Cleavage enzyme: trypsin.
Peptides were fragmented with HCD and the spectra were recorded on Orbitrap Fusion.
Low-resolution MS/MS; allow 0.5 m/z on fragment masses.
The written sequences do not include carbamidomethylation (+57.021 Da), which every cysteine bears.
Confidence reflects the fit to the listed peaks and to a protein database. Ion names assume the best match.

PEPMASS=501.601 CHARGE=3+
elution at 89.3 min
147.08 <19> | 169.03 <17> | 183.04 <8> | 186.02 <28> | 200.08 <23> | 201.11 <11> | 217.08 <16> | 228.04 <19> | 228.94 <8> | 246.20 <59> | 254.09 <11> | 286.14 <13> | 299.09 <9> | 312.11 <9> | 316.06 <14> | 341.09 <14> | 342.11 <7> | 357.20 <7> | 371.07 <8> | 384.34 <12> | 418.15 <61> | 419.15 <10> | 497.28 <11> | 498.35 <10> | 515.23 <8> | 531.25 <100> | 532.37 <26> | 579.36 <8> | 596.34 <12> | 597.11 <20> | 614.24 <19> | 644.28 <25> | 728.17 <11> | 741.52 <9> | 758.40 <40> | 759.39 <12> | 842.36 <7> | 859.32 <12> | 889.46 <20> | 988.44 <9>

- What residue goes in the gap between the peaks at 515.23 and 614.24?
  The spacing of 99.01 matches valine (V), whose residue mass is 99.07.

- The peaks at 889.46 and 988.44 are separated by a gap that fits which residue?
  The gap amounts to 98.98; the matching residue is valine (V) at residue mass 99.07.

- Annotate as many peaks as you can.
  y_1: 147.08
y_2: 246.20
y_4: 418.15
y_5: 531.25
y_6: 644.28
y_7: 758.40
y_8: 889.46
y_9: 988.44
b_2: 186.02
b_3: 299.09
b_5: 515.23
b_6: 614.24
b_8: 859.32
y_2-18: 228.04
b_2-17: 169.03
b_6-18: 596.34
b_8-17: 842.36
y_4 M+1: 419.15
y_5 M+1: 532.37
y_7 M+1: 759.39

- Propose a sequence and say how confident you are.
  ANISEVMNIIGDVK, confident, 99%

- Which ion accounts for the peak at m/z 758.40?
  The ion at m/z 758.40 is y_7, corresponding to the last 7 residues (NIIGDVK), charge 1+.

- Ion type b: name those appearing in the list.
  b2, b3, b5, b6 and b8.

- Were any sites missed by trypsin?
  None present.

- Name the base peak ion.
  The identity of the m/z 531.25 peak is y_5: the last 5 residues (IGDVK), charge 1+.